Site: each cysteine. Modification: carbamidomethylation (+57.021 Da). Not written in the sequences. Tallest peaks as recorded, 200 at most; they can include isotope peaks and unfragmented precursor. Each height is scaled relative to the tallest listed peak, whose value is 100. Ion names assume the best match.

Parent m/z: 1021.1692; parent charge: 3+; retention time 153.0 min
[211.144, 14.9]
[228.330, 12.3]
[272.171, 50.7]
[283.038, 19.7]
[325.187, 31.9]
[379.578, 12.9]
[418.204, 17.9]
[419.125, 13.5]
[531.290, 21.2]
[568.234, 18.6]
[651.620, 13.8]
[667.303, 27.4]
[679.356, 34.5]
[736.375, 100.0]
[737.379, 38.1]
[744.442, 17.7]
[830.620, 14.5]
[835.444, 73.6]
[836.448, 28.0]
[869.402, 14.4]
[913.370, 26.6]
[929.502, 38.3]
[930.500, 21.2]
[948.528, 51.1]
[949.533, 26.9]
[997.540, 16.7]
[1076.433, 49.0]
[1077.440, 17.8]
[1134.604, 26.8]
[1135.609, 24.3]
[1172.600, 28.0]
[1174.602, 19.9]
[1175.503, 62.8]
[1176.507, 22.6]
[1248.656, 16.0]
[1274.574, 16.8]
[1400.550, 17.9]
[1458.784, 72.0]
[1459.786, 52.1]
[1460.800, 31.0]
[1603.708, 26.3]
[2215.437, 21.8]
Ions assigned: 736.375 y6, 835.444 y7, 1458.784 y12, 1175.503 b10, 1459.786 y12 iso1, 948.528 y8, 272.171 y2, 1076.433 b9, 737.379 y6 iso1, 679.356 y5, 325.187 int PLN, 1460.800 y12 iso2, 836.448 y7 iso1, 667.303 b6, 949.533 y8 iso1, 1134.604 y9, 913.370 b8, 1603.708 b14, 1135.609 y9 iso1, 1176.507 b10 iso1, 568.234 b5, 418.204 y3-NH3, 1077.440 b9 iso1, 1274.574 b11, 1248.656 y10, 211.144 int PL
Call: DSLDHVMDYVVNNTPLNWLVGPFYPR
Match confidence: confident
Chemical formula: C141H205N35O40S; Intensity explained: 76%; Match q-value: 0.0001; Protein: Perilipin (PLIN2, A0A671YVB0); Residues: 376-401; Organism: Sparus aurata; Precursor neutral mass: 3060.486 Da

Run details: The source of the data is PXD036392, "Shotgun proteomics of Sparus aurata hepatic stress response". Organism: Sparus aurata. The digesting enzyme was trypsin. The instrument used was Q Exactive.